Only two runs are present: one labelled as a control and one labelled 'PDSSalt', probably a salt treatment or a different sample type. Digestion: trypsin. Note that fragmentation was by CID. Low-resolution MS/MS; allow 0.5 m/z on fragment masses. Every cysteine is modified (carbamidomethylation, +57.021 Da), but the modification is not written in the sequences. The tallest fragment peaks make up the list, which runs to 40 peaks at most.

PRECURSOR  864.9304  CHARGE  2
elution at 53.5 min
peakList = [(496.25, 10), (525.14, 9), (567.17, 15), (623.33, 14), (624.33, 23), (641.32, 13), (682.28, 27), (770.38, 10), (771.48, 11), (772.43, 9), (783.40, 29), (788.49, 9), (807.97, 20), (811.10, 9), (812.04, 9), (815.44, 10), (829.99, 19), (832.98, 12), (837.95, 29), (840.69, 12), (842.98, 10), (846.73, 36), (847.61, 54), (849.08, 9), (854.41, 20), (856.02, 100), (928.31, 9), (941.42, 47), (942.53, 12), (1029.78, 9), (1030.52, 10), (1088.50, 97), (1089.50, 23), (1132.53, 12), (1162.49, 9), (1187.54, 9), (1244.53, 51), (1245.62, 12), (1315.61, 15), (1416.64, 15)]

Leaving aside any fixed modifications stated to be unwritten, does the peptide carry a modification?
No modification to report.

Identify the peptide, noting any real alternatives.
QLATAGVFSATDAGTYR 99%

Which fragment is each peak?
y4	496.25
y5	567.17
b7-H2O	623.33
b7-NH3	624.33
b7	641.32
y6	682.28
b8-H2O	770.38
b8-NH3	771.48
y7	783.40
b8	788.49
y8	854.41
parent-H2O^2	856.02
y9	941.42
y9+i	942.53
b11-NH3	1030.52
y10	1088.50
y10+i	1089.50
b12	1162.49
y11	1187.54
y12	1244.53
y12+i	1245.62
y13	1315.61
y14	1416.64

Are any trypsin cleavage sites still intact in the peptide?
Missed sites: 0.

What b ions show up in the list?
b7, b8 and b12.

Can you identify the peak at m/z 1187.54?
m/z 1187.54, ion y11, the last 11 residues (VFSATDAGTYR), charge 1+.

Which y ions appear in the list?
y4, y5, y6, y7, y8, y9, y10, y11, y12, y13 and y14.